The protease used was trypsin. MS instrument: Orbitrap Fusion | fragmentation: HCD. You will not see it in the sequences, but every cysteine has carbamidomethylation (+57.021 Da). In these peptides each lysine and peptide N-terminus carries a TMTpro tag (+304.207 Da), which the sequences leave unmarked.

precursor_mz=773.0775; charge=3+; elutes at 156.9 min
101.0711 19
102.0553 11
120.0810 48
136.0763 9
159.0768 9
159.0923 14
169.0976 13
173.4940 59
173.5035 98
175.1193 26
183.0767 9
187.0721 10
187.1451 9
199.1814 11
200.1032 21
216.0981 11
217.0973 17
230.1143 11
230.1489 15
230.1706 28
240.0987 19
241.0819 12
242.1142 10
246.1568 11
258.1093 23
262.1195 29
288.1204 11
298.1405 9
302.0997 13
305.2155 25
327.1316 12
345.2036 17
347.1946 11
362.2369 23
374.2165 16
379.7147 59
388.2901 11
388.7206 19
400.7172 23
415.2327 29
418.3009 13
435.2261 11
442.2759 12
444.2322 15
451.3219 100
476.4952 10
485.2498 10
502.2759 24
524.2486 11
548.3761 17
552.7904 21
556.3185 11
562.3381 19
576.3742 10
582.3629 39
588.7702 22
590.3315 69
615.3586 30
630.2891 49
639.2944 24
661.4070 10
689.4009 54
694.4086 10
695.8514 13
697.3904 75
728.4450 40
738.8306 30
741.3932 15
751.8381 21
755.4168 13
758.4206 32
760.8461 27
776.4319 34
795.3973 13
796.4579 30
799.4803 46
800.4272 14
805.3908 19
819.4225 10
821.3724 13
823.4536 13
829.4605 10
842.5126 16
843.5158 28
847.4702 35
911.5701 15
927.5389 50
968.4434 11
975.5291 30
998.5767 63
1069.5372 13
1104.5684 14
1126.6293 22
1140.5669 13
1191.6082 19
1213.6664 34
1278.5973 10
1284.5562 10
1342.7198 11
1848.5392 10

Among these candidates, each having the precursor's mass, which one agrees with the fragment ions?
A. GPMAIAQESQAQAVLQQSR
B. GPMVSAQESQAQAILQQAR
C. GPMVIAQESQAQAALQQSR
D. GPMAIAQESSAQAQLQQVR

The answer is B. Series b and y, matched ions: 3 for A, 20 for B, 4 for C and 3 for D.

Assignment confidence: firm
Peak annotations:
101.0711  immonium Q
102.0553  immonium E
175.1193  y1
246.1568  y2
305.2155  tag ion
362.2369  b1
374.2165  y3
485.2498  y4-NH3
502.2759  y4
562.3381  a3
590.3315  b3
615.3586  y5
661.4070  a4
689.4009  b4
728.4450  y6
758.4206  b5-H2O
776.4319  b5
799.4803  y7
829.4605  b6-H2O
847.4702  b6
927.5389  y8
975.5291  b7
998.5767  y9
1104.5684  b8
1126.6293  y10
1191.6082  b9
1213.6664  y11
1342.7198  y12